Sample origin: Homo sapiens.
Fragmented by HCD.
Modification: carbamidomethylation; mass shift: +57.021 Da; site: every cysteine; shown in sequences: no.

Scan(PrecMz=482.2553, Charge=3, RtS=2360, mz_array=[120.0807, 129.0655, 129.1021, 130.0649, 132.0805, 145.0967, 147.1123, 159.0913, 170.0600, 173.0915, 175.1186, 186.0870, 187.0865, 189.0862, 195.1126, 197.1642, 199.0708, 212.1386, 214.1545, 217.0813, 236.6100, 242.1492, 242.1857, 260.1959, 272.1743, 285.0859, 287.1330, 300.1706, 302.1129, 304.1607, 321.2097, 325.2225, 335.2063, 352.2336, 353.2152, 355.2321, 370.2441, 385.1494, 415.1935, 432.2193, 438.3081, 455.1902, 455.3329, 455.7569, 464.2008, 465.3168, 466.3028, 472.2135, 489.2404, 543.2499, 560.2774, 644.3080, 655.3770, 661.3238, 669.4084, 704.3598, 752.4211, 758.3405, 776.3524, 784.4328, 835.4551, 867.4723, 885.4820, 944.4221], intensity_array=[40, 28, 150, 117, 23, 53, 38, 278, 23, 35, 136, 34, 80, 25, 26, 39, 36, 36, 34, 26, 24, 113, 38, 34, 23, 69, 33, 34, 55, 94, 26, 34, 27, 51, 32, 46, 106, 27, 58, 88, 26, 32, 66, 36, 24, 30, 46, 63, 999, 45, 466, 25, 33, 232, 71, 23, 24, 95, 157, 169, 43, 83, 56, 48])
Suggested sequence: KLQIWDTAGQER
Estimated confidence: low
Next best: KIQLWDTAGQER - very low; KLQLWDTAGQER - very low
The I/L forms fit the peaks equally well.
Peak labels for the first candidate:
internal AG 129.07
internal TA-28 145.10
immonium W 159.09
internal TA 173.09
y1 175.12
internal GQ 186.09
internal DT-28 189.09
internal DT-18 199.07
internal LQ-28 214.15
internal DT 217.08
y4-17^2 236.61
internal LQ 242.15
b2 242.19
internal IW-28 272.17
y2-17 287.13
internal IW 300.17
internal WD 302.11
y2 304.16
b5^2 335.21
b3-18 352.23
b3-17 353.22
internal LQI 355.23
b3 370.24
y3-17 415.19
y3 432.22
b4-18 465.32
b4-17 466.30
y4-17 472.21
y4 489.24
y5-17 543.25
y5 560.28
y6 661.32
b5 669.41
y7-18 758.34
y7 776.35
b6 784.43
b7-18 867.47
b7 885.48
y8-18 944.42